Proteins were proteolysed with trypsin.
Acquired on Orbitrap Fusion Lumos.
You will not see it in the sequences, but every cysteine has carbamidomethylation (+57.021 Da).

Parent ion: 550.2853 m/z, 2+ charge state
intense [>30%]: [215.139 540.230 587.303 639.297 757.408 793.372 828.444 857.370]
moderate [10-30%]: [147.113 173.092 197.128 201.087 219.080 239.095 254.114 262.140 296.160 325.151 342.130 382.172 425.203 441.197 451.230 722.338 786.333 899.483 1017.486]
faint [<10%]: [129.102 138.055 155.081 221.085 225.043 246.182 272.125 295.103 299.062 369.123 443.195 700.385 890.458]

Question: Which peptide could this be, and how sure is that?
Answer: {"EAAAGLPEDVK": "99%"}

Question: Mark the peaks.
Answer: 129.102 = y1-H2O; 147.113 = y1; 173.092 = a2; 201.087 = b2; 246.182 = y2; 254.114 = b3-H2O; 272.125 = b3; 325.151 = b4-H2O; 342.130 = internal-PED; 382.172 = b5-H2O; 441.197 = internal-PEDV; 587.303 = y5; 700.385 = y6; 757.408 = y7; 828.444 = y8; 899.483 = y9
Likely co-fragmented peptide: EIAM(+15.99)VDYDK, charge 2, m/z 550.25; its peaks: 262.140 = y2; 425.203 = y3; 540.230 = y4; 639.297 = y5; 786.333 = y6; 857.370 = y7